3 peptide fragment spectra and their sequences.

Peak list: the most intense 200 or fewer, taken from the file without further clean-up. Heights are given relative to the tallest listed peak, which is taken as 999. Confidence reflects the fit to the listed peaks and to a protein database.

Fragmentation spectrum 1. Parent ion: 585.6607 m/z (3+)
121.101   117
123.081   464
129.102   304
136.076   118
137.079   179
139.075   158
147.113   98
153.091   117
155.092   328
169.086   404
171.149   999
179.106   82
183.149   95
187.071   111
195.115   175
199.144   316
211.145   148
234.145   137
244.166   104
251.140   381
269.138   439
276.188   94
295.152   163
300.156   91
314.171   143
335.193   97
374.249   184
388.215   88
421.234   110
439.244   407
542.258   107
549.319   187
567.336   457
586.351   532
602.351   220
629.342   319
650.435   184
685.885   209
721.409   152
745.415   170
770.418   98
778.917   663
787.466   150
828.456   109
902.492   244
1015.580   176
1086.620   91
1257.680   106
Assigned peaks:
- y1, 147.11
- y2, 234.15
- y3, 335.19
- y6, 602.35
- y8, 787.47
- y9, 902.49
- y10, 1015.58
- y11, 1086.62
- y13, 1257.68
- y13(2+), 629.34
- y14(2+), 685.89
- y15(2+), 721.41
- y16(2+), 778.92
- y17(2+), 828.46
- b2, 199.14
- b3, 314.17
- y1-H2O, 129.10
- a2, 171.15
- int(PL-CO), 183.15
- int(DA), 187.07
- int(PL), 211.15
- int(DAL), 300.16
Peptide: VVDALGNAIDGKGPLTSK (99%)

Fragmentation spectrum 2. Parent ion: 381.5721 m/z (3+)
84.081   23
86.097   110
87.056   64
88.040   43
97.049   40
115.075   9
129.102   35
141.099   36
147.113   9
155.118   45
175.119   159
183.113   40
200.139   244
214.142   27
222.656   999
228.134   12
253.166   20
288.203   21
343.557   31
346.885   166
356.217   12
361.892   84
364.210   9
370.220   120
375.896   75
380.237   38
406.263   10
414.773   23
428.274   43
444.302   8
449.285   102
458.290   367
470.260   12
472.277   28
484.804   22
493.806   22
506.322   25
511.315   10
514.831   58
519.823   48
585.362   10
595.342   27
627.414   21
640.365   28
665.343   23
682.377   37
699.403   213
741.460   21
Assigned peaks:
- y1, 175.12
- y2, 288.20
- y3, 444.30
- y3(2+), 222.66
- y8(2+), 458.29
- y9(2+), 514.83
- y9(3+), 343.56
- b2, 228.13
- b7, 699.40
- y3-NH3(2+), 214.14
- y8-H2O(2+), 449.29
- y9-NH3(2+), 506.32
- b7-NH3, 682.38
- a1, 87.06
- a2, 200.14
- p-NH3(3+), 375.90
- immonium L/I, 86.10
Peptide: NIAVSTLRIR (90%)

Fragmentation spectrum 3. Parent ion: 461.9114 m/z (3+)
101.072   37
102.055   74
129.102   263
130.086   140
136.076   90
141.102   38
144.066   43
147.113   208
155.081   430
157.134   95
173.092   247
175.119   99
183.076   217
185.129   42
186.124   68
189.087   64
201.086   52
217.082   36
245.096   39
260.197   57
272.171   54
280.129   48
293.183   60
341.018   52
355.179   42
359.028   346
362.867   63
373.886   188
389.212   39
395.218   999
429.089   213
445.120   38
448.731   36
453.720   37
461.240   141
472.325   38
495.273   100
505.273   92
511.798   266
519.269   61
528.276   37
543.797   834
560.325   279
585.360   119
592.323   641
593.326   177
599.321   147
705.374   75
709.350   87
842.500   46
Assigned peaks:
- y1, 147.11
- y2, 260.20
- y5, 585.36
- y5(2+), 293.18
- y7, 842.50
- y8(2+), 495.27
- y9(2+), 543.80
- y9(3+), 362.87
- y10(2+), 592.32
- y10(3+), 395.22
- b2, 201.09
- y1-H2O, 129.10
- y1-NH3, 130.09
- y9-CH4SO(2+), 511.80
- y10-CH4SO(2+), 560.33
- b2-H2O, 183.08
- b3-H2O, 280.13
- a1, 102.06
- a2, 173.09
Peptide: EAPPM[Oxidation]EKPEVIK (99%)

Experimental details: The sample material stems from Xenopus laevis. Proteolysis was carried out with trypsin. Source instrument: Q Exactive.